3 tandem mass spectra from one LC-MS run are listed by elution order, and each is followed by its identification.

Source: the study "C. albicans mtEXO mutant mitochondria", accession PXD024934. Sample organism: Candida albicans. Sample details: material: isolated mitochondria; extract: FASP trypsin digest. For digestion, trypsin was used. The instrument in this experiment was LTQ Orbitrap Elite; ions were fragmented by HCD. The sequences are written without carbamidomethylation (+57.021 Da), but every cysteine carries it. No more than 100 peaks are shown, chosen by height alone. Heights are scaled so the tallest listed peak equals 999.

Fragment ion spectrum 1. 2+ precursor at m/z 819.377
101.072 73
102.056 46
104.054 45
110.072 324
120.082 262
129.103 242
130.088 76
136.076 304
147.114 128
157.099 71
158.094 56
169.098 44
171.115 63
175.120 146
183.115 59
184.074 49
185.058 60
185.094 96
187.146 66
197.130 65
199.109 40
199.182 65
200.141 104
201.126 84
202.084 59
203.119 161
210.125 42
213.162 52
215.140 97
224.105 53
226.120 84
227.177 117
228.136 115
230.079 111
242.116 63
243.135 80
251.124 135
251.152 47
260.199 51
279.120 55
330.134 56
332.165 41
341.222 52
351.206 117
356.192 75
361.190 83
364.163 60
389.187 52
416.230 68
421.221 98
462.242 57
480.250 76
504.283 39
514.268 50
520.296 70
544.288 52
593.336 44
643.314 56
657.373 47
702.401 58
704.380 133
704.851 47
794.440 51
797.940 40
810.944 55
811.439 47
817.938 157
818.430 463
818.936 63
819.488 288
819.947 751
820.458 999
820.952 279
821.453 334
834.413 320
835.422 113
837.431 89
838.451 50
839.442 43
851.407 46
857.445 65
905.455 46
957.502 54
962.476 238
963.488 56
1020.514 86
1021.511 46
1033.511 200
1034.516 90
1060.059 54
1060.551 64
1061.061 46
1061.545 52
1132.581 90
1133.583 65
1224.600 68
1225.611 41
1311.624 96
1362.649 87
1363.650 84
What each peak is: 356.192 y3, 514.268 y5, 643.314 y6, 857.445 y8, 1020.514 y9, 1224.600 y11, 1311.624 y12, 704.851 y13 2+, 230.079 b2, 201.126 y2-H2O, 839.442 y8-H2O, 202.084 a2, 224.105 int(PSG-H2O), 242.116 int(PSG), 389.187 int(PSGF), 102.056 imm(E), 110.072 imm(H), 120.082 imm(F), 136.076 imm(Y), 1021.511 y9 iso1, 1225.611 y11 iso1
Assignment: NDPSGFYTIESAHTV (probable, 90%)
Chemical formula: C72H104N18O26
Intensity explained: 18%
Bond coverage: 8 of 14
Protein match: Heat shock protein homolog SSE1 (MSI3, Q96VB9)
Protein's organism: Candida albicans
Termini: one end was not made by the enzyme

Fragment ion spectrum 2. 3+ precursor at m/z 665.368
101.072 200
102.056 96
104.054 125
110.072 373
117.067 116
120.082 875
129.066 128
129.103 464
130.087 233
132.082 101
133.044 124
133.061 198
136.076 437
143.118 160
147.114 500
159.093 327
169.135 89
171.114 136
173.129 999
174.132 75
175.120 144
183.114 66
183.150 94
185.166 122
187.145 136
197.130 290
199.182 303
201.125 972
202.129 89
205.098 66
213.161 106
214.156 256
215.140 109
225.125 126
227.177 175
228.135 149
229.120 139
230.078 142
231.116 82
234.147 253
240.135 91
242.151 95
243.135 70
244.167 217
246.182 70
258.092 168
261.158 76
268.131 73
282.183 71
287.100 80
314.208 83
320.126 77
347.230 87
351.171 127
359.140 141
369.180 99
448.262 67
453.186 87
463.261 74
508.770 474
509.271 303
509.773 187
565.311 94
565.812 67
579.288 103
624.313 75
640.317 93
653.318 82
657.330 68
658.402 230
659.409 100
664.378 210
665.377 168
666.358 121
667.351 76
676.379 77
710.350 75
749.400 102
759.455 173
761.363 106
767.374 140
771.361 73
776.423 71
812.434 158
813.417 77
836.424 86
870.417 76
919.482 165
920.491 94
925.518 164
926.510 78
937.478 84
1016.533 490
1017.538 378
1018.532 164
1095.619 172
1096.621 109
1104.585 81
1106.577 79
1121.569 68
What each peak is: 147.114 y1, 234.147 y2, 347.230 y3, 812.434 y7, 925.518 y8, 463.261 y8 2+, 1095.619 y10, 242.151 b2, 129.103 y1-H2O, 130.087 y1-NH3, 215.140 y4-NH3 2+, 225.125 b2-NH3, 369.180 b4-NH3, 710.350 b7-H2O, 767.374 b8-H2O, 937.478 b10-H2O, 101.072 a1, 214.156 a2, 228.135 int(GLG), 287.100 int(NDG), 110.072 imm(H), 1096.621 y10 iso1
Assignment: QLGSINDGLGLLDNHVISK as its M+1 isotope (probable, 90%)
Chemical formula: C86H145N25O29
Intensity explained: 23%
Bond coverage: 7 of 18
Protein match: Inclusion body clearance protein IML2 (IML2, Q59ZW2)
Protein's organism: Candida albicans

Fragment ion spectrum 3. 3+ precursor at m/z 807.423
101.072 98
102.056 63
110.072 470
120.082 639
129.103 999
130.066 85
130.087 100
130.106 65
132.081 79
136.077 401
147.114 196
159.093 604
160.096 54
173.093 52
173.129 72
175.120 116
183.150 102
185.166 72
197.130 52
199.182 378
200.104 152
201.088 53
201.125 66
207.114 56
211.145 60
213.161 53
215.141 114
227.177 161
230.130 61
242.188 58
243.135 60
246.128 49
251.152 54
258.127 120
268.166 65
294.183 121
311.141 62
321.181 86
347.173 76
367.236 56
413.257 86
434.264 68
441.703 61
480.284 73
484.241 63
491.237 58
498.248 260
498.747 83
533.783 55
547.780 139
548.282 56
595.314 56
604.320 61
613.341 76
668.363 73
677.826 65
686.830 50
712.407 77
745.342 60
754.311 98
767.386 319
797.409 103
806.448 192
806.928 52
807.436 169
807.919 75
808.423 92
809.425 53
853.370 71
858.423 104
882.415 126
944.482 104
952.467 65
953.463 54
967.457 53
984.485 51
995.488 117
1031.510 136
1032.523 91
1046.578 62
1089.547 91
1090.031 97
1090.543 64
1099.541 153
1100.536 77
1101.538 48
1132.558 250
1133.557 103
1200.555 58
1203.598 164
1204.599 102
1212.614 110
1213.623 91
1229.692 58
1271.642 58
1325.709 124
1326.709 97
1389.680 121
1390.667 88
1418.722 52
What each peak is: 147.114 y1, 294.183 y2, 197.130 y3 2+, 480.284 y4, 595.314 y5, 952.467 y8, 1099.541 y9, 1212.614 y10, 1325.709 y11, 1089.547 y19 2+, 242.188 b2, 745.342 b7, 858.423 b8, 995.488 b9, 498.248 b9 2+, 547.780 b10 2+, 604.320 b11 2+, 129.103 y1-H2O, 130.087 y1-NH3, 102.056 imm(E), 110.072 imm(H), 120.082 imm(F), 130.106 y1-H2O iso1, 498.747 b9 2+ iso1, 548.282 b10 2+ iso1, 953.463 y8 iso1, 1100.536 y9 iso1, 1101.538 y9 iso2, 1213.623 y10 iso1, 1326.709 y11 iso1
Assignment: LKGEDSDLHVIIFDELDSVFK as its M+1 isotope (confident, 99%)
Chemical formula: C110H171N25O36
Intensity explained: 39%
Bond coverage: 13 of 20
Protein match: Vesicular-fusion protein SEC18 (SEC18, P34732)
Protein's organism: Candida albicans